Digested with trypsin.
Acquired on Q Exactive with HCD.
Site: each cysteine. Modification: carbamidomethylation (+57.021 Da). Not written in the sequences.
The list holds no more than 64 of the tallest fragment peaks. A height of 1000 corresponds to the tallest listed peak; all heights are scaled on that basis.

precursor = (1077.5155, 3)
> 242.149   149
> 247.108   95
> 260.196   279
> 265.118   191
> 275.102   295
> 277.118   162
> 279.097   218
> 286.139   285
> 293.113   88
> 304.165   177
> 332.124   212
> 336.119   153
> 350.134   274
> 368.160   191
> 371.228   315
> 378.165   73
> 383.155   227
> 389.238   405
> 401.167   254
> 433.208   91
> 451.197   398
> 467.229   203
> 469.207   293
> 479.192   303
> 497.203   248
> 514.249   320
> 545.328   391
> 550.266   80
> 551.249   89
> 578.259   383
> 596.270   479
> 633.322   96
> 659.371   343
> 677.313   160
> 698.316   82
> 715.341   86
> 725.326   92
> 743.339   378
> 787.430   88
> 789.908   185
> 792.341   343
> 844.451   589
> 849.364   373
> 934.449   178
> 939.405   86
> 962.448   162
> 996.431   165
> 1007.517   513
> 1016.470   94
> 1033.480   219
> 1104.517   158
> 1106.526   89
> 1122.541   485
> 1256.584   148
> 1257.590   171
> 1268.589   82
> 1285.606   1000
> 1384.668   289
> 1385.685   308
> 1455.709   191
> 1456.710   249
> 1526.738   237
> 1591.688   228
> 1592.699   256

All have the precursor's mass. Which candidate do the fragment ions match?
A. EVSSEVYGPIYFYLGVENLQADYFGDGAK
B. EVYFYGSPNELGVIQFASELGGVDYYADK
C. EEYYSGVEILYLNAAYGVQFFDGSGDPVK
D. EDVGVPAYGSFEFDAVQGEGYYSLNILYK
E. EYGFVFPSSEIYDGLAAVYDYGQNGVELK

The answer is E. b and y ions matched: 1 for A, 0 for B, 0 for C, 1 for D and 19 for E.

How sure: 99%
Fragment annotation:
242.149	internal-GLA
260.196	y2
265.118	a2
275.102	b2-H2O
279.097	internal-YD
286.139	internal-DGL
293.113	b2
304.165	internal-GFV
332.124	b3-H2O
336.119	internal-YDG
350.134	b3
368.160	internal-YGF
371.228	y3-H2O
378.165	internal-VYD
389.238	y3
401.167	internal-PSSE
467.229	internal-YGFV
469.207	a4
479.192	b4-H2O
497.203	b4
514.249	internal-PSSEI
545.328	y5
578.259	b5-H2O
596.270	b5
659.371	y6
677.313	internal-PSSEIY
715.341	a6
725.326	b6-H2O
743.339	b6
787.430	y7
844.451	y8
1007.517	y9
1122.541	y10
1256.584	b11
1257.590	b11 iso1
1285.606	y11
1384.668	y12
1455.709	y13
1456.710	y13 iso1
1526.738	y14
1591.688	b14
1592.699	b14 iso1